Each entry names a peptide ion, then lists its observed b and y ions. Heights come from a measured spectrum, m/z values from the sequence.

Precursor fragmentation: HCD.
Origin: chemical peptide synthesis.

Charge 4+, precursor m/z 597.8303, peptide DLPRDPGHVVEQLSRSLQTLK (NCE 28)
750.941 ... 14 y13++
720.734 ... 14 y19+++
701.407 ... 17 y12++
651.872 ... 3 y11++
598.007 ... 100 y16+++
597.299 ... 69 b5
546.649 ... 10 y14+++
494.254 ... 3 b9++
444.720 ... 14 b8++

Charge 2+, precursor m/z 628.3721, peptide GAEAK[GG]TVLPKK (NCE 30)
1127.678 ... 13 y9
998.636 ... 28 y8
927.599 ... 21 y7
884.484 ... 40 b8
685.461 ... 45 y6
599.861 ... 15 y10++
564.343 ... 25 y9++
499.821 ... 33 y8++
485.345 ... 28 y4
372.261 ... 100 y3
258.108 ... 20 b3
147.113 ... 27 y1
129.066 ... 19 b2

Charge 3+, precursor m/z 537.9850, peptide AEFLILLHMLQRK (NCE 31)
1151.708 ... 3 y9
1038.624 ... 7 y8
925.540 ... 12 y7
812.456 ... 25 y6
770.955 ... 10 y12++
706.434 ... 100 y11++
675.397 ... 13 y5
632.900 ... 45 y10++
576.358 ... 65 y9++
574.324 ... 1 b5
544.357 ... 9 y4
519.816 ... 36 y8++
463.274 ... 13 y7++
461.239 ... 3 b4
431.272 ... 4 y3
406.732 ... 16 y6++
348.155 ... 15 b3
303.214 ... 2 y2
201.087 ... 53 b2
147.113 ... 2 y1

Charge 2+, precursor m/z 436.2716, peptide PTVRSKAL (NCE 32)
774.483 ... 100 y7
740.441 ... 21 b7
673.436 ... 43 y6
669.404 ... 40 b6
574.367 ... 9 y5
541.309 ... 3 b5
454.277 ... 7 b4
387.745 ... 3 y7++
370.724 ... 58 b7++
335.206 ... 24 b6++
203.139 ... 19 y2
199.108 ... 14 b2
132.102 ... 22 y1

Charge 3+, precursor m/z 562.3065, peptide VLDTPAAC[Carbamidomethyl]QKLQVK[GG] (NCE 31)
1256.678 ... 6 y10
1159.625 ... 7 y9
1088.588 ... 14 y8
1017.551 ... 12 y7
857.520 ... 7 y6
793.422 ... 8 y13++
736.880 ... 9 y12++
729.462 ... 6 y5
679.366 ... 15 y11++
628.843 ... 100 y10++
601.367 ... 3 y4
544.798 ... 3 y8++
488.283 ... 4 y3
429.234 ... 3 b4
360.224 ... 27 y2
328.187 ... 11 b3
261.156 ... 50 y1
213.160 ... 28 b2

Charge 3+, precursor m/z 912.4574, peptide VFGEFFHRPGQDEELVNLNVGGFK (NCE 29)
1318.700 ... 30 y12
1302.638 ... 20 b11
1245.114 ... 30 y22++
1216.603 ... 20 y21++
1152.082 ... 30 y20++
1115.040 ... 20 b19++
1078.548 ... 50 y19++
1060.615 ... 20 y10
1020.505 ... 70 b8
1005.014 ... 70 y18++
1001.476 ... 20 b17++
947.531 ... 60 y9
944.455 ... 30 b16++
936.484 ... 50 y17++
894.921 ... 50 b15++
864.404 ... 30 b7
858.434 ... 40 y16++
848.462 ... 100 y8
838.379 ... 70 b14++
773.857 ... 20 b13++
734.420 ... 40 y7
709.336 ... 30 b12++
621.336 ... 50 y6
580.277 ... 10 b5
507.293 ... 30 y5
433.208 ... 30 b4
408.224 ... 90 y4
351.203 ... 20 y3
304.166 ... 50 b3
294.181 ... 20 y2
247.144 ... 80 b2
147.113 ... 60 y1

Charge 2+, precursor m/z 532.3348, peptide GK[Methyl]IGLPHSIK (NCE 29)
917.557 ... 19 b9
864.530 ... 64 y8
804.473 ... 17 b8
751.446 ... 56 y7
717.441 ... 23 b7
581.341 ... 50 y5
580.382 ... 5 b6
483.329 ... 46 b5
459.282 ... 28 b9++
402.740 ... 100 b8++
370.245 ... 6 b4
359.224 ... 32 b7++
347.229 ... 29 y3
313.223 ... 20 b3
260.197 ... 20 y2
200.139 ... 52 b2
147.113 ... 31 y1

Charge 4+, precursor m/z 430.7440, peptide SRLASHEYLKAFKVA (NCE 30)
1057.542 ... 3 b9
944.458 ... 4 b8
781.395 ... 9 b7
702.375 ... 5 b12++
663.419 ... 4 y6
652.353 ... 16 b6
646.854 ... 2 y11++
628.841 ... 8 b11++
603.338 ... 5 y10++
593.322 ... 10 b10++
544.979 ... 6 y14+++
544.307 ... 19 b14+++
535.324 ... 25 y5
534.808 ... 4 y9++
529.275 ... 17 b9++
515.294 ... 28 b5
511.284 ... 31 b13+++
472.733 ... 77 b8++
470.287 ... 2 y8++
468.586 ... 3 b12+++
464.287 ... 17 y4
431.571 ... 6 y11+++
428.262 ... 16 b4
419.563 ... 13 b11+++
402.561 ... 7 y10+++
395.884 ... 2 b10+++
391.201 ... 100 b7++
388.755 ... 2 y7++
357.224 ... 9 b3
332.213 ... 5 y6++
326.680 ... 32 b6++
317.218 ... 12 y3
268.166 ... 7 y5++
244.140 ... 5 b2
189.123 ... 8 y2

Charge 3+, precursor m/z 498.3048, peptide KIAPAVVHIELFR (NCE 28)
1180.684 ... 2 y10
1083.631 ... 2 y9
1012.594 ... 2 y8
913.525 ... 8 y7
816.509 ... 2 b8
814.457 ... 15 y6
682.906 ... 30 y12++
679.450 ... 9 b7
677.398 ... 20 y5
626.364 ... 100 y11++
590.846 ... 74 y10++
586.364 ... 2 b11++
580.382 ... 7 b6
564.314 ... 15 y4
542.319 ... 4 y9++
529.821 ... 2 b10++
506.801 ... 5 y8++
481.313 ... 2 b5
465.300 ... 4 b9++
457.266 ... 6 y7++
435.271 ... 4 y3
410.276 ... 1 b4
408.758 ... 15 b8++
407.732 ... 19 y6++
339.203 ... 6 y5++
322.187 ... 2 y2
313.223 ... 5 b3
242.186 ... 6 b2
175.119 ... 3 y1